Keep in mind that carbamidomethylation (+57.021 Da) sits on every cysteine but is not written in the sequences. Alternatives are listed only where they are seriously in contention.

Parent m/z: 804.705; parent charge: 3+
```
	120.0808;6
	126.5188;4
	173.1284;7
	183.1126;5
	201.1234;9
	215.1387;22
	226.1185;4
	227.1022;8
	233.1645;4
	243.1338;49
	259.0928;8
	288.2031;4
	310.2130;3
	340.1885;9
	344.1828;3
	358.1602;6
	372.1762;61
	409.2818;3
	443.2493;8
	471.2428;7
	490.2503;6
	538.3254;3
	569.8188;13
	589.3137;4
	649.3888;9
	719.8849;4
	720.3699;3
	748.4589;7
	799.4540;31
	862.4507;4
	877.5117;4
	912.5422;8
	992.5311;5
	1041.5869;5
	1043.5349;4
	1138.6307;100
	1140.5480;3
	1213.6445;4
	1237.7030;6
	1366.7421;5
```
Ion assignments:
y(2)	288.2031
y(8)	862.4507
y(10)	1140.5480
b(2)	201.1234
b(2)-H2O	183.1126
a(2)	173.1284
immonium F	120.0808
Ranking:
1. SLNPMFNHTMVYDGFGPTDLR (confidence 60%)

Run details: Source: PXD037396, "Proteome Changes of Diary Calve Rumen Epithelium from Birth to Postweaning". The sample analysed here came from Bos taurus. The protease used was trypsin. Setup: Q Exactive HF, HCD.